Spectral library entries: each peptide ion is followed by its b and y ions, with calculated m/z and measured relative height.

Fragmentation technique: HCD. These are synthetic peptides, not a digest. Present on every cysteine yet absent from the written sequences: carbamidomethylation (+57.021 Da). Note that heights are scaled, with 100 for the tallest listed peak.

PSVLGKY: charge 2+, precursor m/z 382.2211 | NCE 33
182.081, 73.0 [y1];
185.092, 92.0 [b2];
284.160, 64.0 [b3];
310.176, 62.0 [y2];
367.198, 100.0 [y3];
397.245, 11.0 [b4];
454.266, 4.0 [b5];
480.282, 67.0 [y4];
579.350, 30.0 [y5];
582.361, 5.0 [b6];
666.382, 74.0 [y6]

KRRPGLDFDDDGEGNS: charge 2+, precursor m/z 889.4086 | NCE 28
277.114, 1.0 [y3];
285.203, 2.0 [b2];
441.304, 7.0 [b3];
463.178, 3.0 [y5];
485.783, 1.0 [b8^2];
543.296, 38.0 [b9^2];
578.205, 4.0 [y6];
600.810, 52.0 [b10^2];
658.323, 100.0 [b11^2];
686.834, 1.0 [b12^2];
693.232, 6.0 [y7];
708.463, 1.0 [b6];
751.355, 17.0 [b13^2];
779.866, 3.0 [b14^2];
823.490, 21.0 [b7];
825.361, 5.0 [y15^2];
836.887, 14.0 [b15^2];
955.328, 11.0 [y9];
1085.585, 9.0 [b9];
1200.612, 4.0 [b10];
1337.513, 2.0 [y13]

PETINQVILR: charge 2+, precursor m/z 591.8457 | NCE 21
175.119, 18.0 [y1];
227.103, 77.0 [b2];
288.203, 21.0 [y2];
328.150, 32.0 [b3];
401.287, 20.0 [y3];
441.234, 19.0 [b4];
478.798, 5.0 [y8^2];
500.355, 19.0 [y4];
543.319, 4.0 [y9^2];
555.277, 8.0 [b5];
628.414, 15.0 [y5];
683.336, 6.0 [b6];
742.457, 60.0 [y6];
782.404, 8.0 [b7];
855.541, 26.0 [y7];
895.488, 8.0 [b8];
956.589, 100.0 [y8];
1008.572, 7.0 [b9];
1085.631, 17.0 [y9]

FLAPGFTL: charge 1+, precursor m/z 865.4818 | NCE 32
233.150, 6.0 [y2];
261.160, 11.0 [b2];
332.197, 3.0 [b3];
380.218, 5.0 [y3];
437.239, 2.0 [y4];
486.271, 2.0 [b5];
534.292, 100.0 [y5];
605.329, 18.0 [y6];
633.340, 3.0 [b6]

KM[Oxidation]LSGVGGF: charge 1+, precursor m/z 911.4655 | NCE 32
166.086, 14.3 [y1];
223.108, 8.2 [y2];
276.138, 38.8 [b2];
280.129, 36.7 [y3];
379.198, 16.3 [y4];
389.222, 42.8 [b3];
436.219, 12.2 [y5];
476.254, 57.1 [b4];
523.251, 49.0 [y6];
533.275, 28.6 [b5];
632.344, 100.0 [b6];
636.335, 38.8 [y7];
689.365, 26.5 [b7];
746.387, 24.5 [b8];
783.371, 12.2 [y8]